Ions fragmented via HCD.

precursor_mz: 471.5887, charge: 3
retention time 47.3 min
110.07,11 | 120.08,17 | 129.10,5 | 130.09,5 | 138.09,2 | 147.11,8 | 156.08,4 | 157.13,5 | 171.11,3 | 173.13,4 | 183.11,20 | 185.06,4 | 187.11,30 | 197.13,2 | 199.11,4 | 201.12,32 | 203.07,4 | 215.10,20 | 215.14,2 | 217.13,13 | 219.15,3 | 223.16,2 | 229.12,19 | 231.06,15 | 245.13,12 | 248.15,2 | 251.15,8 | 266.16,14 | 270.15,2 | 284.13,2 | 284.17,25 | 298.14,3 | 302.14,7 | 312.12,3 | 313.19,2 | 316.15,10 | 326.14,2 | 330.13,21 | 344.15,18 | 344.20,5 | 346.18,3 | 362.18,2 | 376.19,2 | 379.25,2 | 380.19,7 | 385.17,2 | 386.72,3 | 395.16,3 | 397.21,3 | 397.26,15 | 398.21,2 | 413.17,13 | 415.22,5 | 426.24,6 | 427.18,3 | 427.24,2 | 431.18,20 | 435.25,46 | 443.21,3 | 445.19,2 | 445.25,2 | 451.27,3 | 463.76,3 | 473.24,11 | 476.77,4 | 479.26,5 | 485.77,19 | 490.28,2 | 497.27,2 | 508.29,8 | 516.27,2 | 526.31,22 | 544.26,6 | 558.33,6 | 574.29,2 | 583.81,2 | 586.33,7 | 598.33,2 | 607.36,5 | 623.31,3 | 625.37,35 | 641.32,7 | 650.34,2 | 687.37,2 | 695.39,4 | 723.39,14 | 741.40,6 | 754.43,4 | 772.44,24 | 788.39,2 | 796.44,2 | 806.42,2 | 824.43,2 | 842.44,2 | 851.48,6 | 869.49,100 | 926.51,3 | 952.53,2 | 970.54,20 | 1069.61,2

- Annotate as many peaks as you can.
  y1 +K = 147.11 | y2 +H = 284.17 | y3 +L = 397.26 | y5 +VE = 625.37 | y5^2 = 313.19 | y6 +F = 772.44 | y6^2 = 386.72 | y7 +P = 869.49 | y7^2 = 435.25 | y8 +T = 970.54 | y8^2 = 485.77 | y9 +V = 1069.61 | y11^2 +DD = 650.34 | b2 +LD = 229.12 | b3 +D = 344.15 | b4 +V = 443.21 | b5 +T = 544.26 | b6 +P = 641.32 | b7 +F = 788.39 | y1-H2O = 129.10 | y1-NH3 = 130.09 | y2-H2O = 266.16 | y3-H2O = 379.25 | y4-H2O = 508.29 | y5-H2O = 607.36 | y6-H2O = 754.43 | y7-H2O = 851.48 | y7-H2O^2 = 426.24 | y8-H2O = 952.53 | y8-H2O^2 = 476.77 | y10-H2O^2 = 583.81 | b3-H2O = 326.14 | b6-H2O = 623.31 | a2 = 201.12 | a3 = 316.15 | a4 = 415.22 | a5 = 516.27 | internal-TP-CO = 171.11 | internal-DV-CO = 187.11 | internal-TP = 199.11 | internal-DD-CO = 203.07 | internal-DV = 215.10 | internal-PF-CO = 217.13 | internal-LH-CO = 223.16 | internal-DD = 231.06 | internal-PF = 245.13 | internal-LH = 251.15 | internal-DDV = 330.13 | internal-PFV = 344.20 | internal-TPF = 346.18 | internal-ELH-H2O = 362.18 | internal-FVE = 376.19 | internal-ELH = 380.19 | internal-DDVT = 431.18 | internal-VTPF = 445.25 | internal-PFVE = 473.24 | internal-VELH = 479.26 | internal-PFVEL = 586.33 | internal-PFVELH = 723.39 | Imm-H = 110.07 | Imm-F = 120.08

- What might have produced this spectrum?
  LDDVTPFVELHK (very strong, 99%)

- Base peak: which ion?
  The signal at m/z 869.49 is annotated y7: the last 7 residues (PFVELHK), charge 1+.

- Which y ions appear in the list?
  y1, y2, y3, y5, y6, y7, y8, y9 and y11.

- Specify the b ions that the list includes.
  b2, b3, b4, b5, b6 and b7.